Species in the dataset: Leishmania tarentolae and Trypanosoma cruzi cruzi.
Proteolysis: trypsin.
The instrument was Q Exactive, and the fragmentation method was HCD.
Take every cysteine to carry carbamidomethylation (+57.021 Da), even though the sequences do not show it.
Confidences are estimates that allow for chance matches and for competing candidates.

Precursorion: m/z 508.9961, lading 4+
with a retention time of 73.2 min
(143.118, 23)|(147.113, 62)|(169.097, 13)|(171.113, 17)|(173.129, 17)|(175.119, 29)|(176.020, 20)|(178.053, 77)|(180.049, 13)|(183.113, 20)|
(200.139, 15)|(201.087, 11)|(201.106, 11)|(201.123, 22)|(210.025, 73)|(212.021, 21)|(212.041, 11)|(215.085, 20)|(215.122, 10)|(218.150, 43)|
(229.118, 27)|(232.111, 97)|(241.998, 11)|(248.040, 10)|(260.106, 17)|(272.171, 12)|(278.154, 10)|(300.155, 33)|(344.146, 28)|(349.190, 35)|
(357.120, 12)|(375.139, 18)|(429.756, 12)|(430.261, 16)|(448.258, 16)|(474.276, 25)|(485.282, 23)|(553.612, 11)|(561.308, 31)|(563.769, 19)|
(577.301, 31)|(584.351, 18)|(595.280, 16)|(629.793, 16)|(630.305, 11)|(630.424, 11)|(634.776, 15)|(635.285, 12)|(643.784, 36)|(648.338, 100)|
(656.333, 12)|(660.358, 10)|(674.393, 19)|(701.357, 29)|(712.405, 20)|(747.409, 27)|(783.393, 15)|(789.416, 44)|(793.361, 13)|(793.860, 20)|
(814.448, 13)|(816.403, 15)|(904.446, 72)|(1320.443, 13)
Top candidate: CVDKREEMTHVAEVMAK
Est. probability: 0.99
Alternatives: none close
Modifications: only the fixed ones
Formula: C83H141N25O28S3
Calculated mass: 2031.9540 Da
Share of listed intensity explained: 38%
Cleavages seen: 9 of 16
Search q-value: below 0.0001
Order not fixed by the main ion series: C1-V2, K4-H10
Peak annotations: y1 = 147.113, y2 = 218.150, y3 = 349.190, y4 = 448.258, y5 = 577.301, y6 = 648.338, y7 = 747.409, y14+++ = 553.612, b2 = 260.106, b10++ = 643.784, b13++ = 793.361, y2-H2O = 200.139, y2-NH3 = 201.123, b3-H2O = 357.120, b10-H2O++ = 634.776, a2 = 232.111, internal VAE = 300.155, b13++ iso1 = 793.860